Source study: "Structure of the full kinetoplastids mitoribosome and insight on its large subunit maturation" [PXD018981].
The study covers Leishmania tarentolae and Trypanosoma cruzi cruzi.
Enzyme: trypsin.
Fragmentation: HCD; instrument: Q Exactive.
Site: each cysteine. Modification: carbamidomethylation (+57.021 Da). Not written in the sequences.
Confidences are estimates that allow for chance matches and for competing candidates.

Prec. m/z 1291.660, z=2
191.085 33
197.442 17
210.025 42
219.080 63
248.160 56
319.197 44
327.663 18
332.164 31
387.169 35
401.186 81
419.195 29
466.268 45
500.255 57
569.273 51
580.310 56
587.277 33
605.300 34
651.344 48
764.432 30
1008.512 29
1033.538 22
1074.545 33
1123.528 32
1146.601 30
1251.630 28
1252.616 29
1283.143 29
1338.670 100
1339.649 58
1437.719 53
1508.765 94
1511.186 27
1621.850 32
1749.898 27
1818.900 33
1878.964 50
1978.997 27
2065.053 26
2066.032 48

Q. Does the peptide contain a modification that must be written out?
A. Nope.

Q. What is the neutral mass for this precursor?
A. By the relation M = (m/z − 1.00728) × 2, M is 2581.305 Da.

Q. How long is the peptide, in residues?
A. The peptide has 24 residues.

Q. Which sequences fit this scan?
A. SMISVSVEQLAVSKDDELANFATK
Match confidence: firm, 99%

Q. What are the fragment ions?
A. 248.160 is y_2; 319.197 is y_3; 466.268 is y_4; 580.310 is y_5; 651.344 is y_6; 764.432 is y_7; 1008.512 is y_9; 1123.528 is y_10; 1251.630 is y_11; 1338.670 is y_12; 1437.719 is y_13; 1508.765 is y_14; 1621.850 is y_15; 1749.898 is y_16; 1878.964 is y_17; 2065.053 is y_19; 219.080 is b_2; 332.164 is b_3; 419.195 is b_4; 605.300 is b_6; 1074.545 is b_10; 1818.900 is b_17; 401.186 is b_4-H2O; 500.255 is b_5-H2O; 587.277 is b_6-H2O; 191.085 is a_2; 1283.143 is precursor-NH3++

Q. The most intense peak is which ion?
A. Peak at m/z 1338.670, assigned y_12: the last 12 residues (SKDDELANFATK), charge 1+.

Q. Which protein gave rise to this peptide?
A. G domain-containing protein (LtaPh_3232400, A0A640KQH9, Leishmania tarentolae), residues 607 to 630.

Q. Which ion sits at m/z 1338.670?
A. m/z 1338.670, ion y_12, the last 12 residues (SKDDELANFATK), charge 1+.

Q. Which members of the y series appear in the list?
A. y2, y3, y4, y5, y6, y7, y9, y10, y11, y12, y13, y14, y15, y16, y17 and y19.